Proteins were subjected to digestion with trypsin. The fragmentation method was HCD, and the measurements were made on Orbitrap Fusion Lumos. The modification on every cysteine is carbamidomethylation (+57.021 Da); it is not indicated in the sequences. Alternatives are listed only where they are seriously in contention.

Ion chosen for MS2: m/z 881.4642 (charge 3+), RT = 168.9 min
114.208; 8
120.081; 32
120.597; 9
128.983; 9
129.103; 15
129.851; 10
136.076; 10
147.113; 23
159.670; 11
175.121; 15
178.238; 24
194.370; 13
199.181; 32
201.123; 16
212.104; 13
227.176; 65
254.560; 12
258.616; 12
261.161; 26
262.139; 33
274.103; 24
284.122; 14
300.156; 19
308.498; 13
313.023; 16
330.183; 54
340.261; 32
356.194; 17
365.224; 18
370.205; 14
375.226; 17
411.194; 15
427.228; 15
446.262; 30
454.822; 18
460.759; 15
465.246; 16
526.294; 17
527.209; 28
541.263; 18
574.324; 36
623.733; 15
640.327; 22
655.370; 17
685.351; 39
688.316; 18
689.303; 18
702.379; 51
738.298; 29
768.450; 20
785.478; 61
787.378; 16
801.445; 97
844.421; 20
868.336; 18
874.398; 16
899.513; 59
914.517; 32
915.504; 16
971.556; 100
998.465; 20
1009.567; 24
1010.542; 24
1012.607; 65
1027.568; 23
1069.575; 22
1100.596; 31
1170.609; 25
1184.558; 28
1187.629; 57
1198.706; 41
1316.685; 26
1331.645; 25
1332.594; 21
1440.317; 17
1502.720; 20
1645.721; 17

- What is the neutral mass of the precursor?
  2641.371 Da, found by subtracting 1.00728 from the m/z and multiplying the difference by 3.

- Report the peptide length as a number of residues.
  A total of 25 residues.

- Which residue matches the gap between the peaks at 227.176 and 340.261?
  The residue mass of leucine or isoleucine (L/I) is 113.084, which matches the gap of 113.085.

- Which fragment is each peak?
  129.103: y1-H2O; 147.113: y1; 199.181: a2; 227.176: b2; 262.139: y2; 274.103: internal SEG; 300.156: internal ALD; 340.261: b3; 356.194: internal VQQ; 375.226: y3; 427.228: internal VQQA; 446.262: y4; 574.324: y5; 685.351: y6-NH3; 702.379: y6; 768.450: b7; 801.445: y7; 971.556: y9; 1009.567: b10-H2O; 1027.568: b10; 1100.596: y10; 1170.609: y11-NH3; 1187.629: y11; 1316.685: y12; 1502.720: y14

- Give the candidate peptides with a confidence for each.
  ILLLDEATSALDAESEGIVQQALDK, probability 99%

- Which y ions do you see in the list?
  y1, y2, y3, y4, y5, y6, y7, y9, y10, y11, y12 and y14.

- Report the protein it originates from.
  Multidrug resistance protein pgp-1 (pgp-1, P34712), residues 575 to 599.

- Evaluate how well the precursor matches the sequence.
  The theoretical value, m/z 881.4639, yields a relative error of +0.4 ppm.